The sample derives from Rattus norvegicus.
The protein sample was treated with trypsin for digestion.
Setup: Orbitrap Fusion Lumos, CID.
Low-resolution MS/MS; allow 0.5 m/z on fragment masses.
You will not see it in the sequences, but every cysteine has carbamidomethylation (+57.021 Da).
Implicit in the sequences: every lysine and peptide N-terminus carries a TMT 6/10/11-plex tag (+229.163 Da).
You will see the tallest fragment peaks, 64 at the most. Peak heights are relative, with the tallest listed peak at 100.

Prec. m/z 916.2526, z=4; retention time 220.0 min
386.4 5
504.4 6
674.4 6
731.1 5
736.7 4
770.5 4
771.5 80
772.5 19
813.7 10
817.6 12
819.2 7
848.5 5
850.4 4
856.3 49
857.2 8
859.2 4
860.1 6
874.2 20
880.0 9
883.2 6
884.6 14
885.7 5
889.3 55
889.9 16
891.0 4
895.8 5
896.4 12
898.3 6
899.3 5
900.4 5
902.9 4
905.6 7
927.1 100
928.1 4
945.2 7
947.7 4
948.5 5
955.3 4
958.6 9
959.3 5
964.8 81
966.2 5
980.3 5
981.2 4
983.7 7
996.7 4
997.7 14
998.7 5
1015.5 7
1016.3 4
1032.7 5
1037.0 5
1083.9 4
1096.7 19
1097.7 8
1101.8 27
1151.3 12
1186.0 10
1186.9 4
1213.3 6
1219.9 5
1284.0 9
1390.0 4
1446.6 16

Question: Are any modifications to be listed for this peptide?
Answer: The answer is no.

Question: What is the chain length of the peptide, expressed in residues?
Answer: Its length is 30 residues.

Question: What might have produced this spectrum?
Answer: SQSSNDTFPTAMHIAAALEVHQVLLPGLQK
Estimated probability: 0.90

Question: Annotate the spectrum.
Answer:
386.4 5 y5²⁺
504.4 6 ?
674.4 6 y4
731.1 5 y11²⁺
736.7 4 ?
770.5 4 ?
771.5 80 y5
772.5 19 y5 13C
813.7 10 b21³⁺
817.6 12 b13²⁺
819.2 7 ?
848.5 5 b6
850.4 4 ?
856.3 49 y22³⁺ or b22³⁺
857.2 8 ?
859.2 4 ?
860.1 6 ?
874.2 20 b14²⁺
880.0 9 ?
883.2 6 ?
884.6 14 y6
885.7 5 y6 13C
889.3 55 b23³⁺
889.9 16 ?
891.0 4 ?
895.8 5 ?
896.4 12 ?
898.3 6 ?
899.3 5 ?
900.4 5 ?
902.9 4 ?
905.6 7 ?
927.1 100 b24³⁺
928.1 4 ?
945.2 7 ?
947.7 4 ?
948.5 5 ?
955.3 4 ?
958.6 9 y16²⁺
959.3 5 ?
964.8 81 b25³⁺
966.2 5 ?
980.3 5 ?
981.2 4 ?
983.7 7 ?
996.7 4 ?
997.7 14 y7
998.7 5 y7 13C
1015.5 7 ?
1016.3 4 ?
1032.7 5 ?
1037.0 5 b18²⁺
1083.9 4 y18²⁺
1096.7 19 y8 or b8
1097.7 8 ?
1101.8 27 b19²⁺
1151.3 12 b20²⁺
1186.0 10 ?
1186.9 4 ?
1213.3 6 ?
1219.9 5 ?
1284.0 9 y22²⁺ or b22²⁺
1390.0 4 ?
1446.6 16 b25²⁺

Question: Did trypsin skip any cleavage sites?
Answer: None.

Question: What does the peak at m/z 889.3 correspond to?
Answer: mz=889.3; ion=b23³⁺; description=the first 23 residues (SQSSNDTFPTAMHIAAALEVHQV), charge 3+